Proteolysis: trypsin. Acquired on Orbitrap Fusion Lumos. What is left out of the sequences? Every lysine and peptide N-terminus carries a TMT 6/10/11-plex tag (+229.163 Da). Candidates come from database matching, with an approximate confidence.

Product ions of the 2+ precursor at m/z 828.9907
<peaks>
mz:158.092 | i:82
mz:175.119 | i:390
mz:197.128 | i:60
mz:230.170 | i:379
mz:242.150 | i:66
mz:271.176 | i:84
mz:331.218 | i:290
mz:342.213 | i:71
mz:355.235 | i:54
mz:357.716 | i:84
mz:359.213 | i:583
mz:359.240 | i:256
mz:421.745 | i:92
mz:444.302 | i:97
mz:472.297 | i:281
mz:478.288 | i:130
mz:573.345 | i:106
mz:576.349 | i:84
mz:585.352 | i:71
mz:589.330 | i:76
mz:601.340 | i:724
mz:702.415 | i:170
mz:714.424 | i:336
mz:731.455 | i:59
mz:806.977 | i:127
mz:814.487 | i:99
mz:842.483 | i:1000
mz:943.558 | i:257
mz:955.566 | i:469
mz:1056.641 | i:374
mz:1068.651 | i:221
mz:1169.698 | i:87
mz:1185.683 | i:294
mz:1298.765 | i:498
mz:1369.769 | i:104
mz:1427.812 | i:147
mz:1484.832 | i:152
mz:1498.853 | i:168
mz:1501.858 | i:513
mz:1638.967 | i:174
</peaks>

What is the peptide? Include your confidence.
ELELQILTEAIR - 0.99

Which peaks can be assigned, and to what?
842.483: b5, 601.340: b3, 359.213: b1, 955.566: b6, 175.119: y1, 230.170: intact tag, 1056.641: y9, 714.424: b4, 1185.683: y10, 331.218: a1, 472.297: b2, 943.558: y8, 359.240: y3, 1068.651: b7, 702.415: y6, 573.345: a3, 1369.769: b10, 814.487: a5, 444.302: a2, 1169.698: b8, 271.176: y2-NH3, 158.092: y1-NH3, 589.330: y5, 342.213: y3-NH3, 242.150: internal LQ, 355.235: internal LQI

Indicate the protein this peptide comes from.
Rho guanine nucleotide exchange factor 7 (ARHGEF7, A0A8C0QH45), residues 840 to 851.